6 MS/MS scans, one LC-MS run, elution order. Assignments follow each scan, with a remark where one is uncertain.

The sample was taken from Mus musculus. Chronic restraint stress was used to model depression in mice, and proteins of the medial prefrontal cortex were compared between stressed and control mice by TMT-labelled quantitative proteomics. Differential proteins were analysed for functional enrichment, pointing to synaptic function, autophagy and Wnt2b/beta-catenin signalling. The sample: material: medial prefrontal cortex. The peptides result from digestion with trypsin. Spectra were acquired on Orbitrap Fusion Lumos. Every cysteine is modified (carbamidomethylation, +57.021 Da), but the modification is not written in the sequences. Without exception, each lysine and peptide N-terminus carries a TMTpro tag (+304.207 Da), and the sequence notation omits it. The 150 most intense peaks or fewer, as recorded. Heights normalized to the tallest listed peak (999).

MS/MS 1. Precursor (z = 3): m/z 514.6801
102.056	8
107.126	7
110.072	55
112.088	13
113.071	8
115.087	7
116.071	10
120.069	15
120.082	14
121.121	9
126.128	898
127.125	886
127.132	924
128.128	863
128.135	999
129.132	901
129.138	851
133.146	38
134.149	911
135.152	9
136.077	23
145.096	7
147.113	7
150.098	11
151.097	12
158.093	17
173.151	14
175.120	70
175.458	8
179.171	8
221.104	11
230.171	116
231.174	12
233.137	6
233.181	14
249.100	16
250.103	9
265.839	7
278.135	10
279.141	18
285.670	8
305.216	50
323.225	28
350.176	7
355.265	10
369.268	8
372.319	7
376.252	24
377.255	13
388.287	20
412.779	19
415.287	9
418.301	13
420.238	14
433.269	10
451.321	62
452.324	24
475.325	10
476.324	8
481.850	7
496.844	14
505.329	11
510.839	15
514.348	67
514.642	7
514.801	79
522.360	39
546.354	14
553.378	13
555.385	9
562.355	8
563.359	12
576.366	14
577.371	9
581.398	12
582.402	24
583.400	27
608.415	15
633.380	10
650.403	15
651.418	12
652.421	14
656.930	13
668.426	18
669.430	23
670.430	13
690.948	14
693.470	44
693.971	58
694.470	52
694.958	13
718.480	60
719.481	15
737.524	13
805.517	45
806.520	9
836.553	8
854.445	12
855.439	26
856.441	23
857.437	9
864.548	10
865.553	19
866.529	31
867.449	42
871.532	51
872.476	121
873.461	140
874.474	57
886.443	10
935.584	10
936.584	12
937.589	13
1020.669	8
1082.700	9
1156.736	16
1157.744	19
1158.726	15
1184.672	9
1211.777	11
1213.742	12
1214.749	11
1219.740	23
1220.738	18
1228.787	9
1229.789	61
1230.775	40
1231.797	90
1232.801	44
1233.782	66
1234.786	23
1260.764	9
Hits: unknown

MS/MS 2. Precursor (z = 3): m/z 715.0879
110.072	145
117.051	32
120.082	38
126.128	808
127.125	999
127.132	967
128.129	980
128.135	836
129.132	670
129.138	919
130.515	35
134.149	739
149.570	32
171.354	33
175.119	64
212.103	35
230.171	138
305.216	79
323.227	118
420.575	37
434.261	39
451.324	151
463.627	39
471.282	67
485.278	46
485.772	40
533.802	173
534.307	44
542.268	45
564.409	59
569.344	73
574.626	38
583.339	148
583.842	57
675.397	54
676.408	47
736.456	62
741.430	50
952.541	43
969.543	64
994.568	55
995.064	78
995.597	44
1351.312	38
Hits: unknown

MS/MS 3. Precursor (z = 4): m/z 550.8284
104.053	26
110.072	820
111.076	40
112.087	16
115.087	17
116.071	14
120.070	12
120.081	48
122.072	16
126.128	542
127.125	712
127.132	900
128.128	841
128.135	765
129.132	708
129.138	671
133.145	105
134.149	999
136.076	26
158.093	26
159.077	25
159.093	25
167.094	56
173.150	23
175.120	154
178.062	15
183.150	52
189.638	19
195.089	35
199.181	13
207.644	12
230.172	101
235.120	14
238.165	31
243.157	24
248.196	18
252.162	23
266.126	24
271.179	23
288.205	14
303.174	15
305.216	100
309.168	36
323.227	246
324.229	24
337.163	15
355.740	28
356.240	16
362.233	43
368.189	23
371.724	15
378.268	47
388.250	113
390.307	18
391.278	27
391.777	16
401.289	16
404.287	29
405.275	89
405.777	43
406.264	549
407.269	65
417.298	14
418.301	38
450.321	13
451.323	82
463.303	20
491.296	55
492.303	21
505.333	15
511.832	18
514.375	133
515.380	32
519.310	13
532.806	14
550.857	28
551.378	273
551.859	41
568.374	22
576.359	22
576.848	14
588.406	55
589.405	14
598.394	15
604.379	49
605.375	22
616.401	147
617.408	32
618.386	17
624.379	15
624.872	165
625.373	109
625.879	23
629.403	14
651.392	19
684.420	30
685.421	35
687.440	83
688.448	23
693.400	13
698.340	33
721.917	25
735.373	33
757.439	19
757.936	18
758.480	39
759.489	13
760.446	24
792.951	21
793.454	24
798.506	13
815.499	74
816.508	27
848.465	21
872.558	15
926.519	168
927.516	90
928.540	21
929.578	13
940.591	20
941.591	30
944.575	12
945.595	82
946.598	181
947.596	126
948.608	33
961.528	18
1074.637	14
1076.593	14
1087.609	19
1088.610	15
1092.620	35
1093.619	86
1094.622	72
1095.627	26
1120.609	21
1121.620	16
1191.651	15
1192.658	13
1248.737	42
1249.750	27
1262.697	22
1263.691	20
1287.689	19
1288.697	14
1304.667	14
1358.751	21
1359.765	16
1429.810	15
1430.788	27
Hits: {"TLPAFQVPYPPRQLLR": "about even"}
Assigned peaks: 112.09 = R-NH3 immonium, 120.08 = F immonium, 126.13 = reporter ion, 127.13 = reporter ion, 127.13 = reporter ion, 128.13 = reporter ion, 128.14 = reporter ion, 129.13 = reporter ion, 129.14 = reporter ion, 133.15 = reporter ion, 134.15 = reporter ion, 136.08 = Y immonium, 158.09 = y1-NH3, 175.12 = y1, 271.18 = y2-NH3, 288.21 = y2, 305.22 = intact tag, 378.27 = a1, 401.29 = y3, 406.26 = b1, 407.27 = b1 13C, 588.41 = a3, 589.41 = a3 13C, 598.39 = b3-H2O, 616.40 = b3, 617.41 = b3 13C, 687.44 = b4, 688.45 = b4 13C, 757.44 = y12²⁺, 757.94 = y12²⁺ 13C, 792.95 = y13²⁺, 793.45 = y13²⁺ 13C

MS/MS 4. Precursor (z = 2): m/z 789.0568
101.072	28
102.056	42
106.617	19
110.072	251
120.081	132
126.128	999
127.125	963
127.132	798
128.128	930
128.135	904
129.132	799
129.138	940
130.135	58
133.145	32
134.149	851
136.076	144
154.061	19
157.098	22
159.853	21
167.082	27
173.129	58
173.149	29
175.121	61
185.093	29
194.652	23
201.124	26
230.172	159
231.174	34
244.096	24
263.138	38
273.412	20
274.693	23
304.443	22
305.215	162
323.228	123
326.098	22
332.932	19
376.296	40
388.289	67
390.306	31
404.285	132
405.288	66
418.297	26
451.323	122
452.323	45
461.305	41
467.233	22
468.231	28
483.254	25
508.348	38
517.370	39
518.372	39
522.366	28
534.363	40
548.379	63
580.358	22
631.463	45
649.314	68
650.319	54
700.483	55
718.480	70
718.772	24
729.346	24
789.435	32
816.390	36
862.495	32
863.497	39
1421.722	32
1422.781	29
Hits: unassigned

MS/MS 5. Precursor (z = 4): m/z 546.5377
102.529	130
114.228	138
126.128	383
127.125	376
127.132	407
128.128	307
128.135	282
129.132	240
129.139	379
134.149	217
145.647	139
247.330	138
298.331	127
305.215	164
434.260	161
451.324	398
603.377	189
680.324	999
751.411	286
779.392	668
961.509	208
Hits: not identified

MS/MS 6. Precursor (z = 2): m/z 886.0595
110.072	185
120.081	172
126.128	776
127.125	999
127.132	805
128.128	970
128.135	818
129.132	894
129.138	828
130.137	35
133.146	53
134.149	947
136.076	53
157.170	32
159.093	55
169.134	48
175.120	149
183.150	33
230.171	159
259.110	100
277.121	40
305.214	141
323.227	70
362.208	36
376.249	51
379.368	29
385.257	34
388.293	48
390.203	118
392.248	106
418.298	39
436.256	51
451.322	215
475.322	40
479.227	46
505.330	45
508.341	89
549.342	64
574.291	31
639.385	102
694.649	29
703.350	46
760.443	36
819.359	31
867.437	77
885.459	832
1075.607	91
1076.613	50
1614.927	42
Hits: no peptide assigned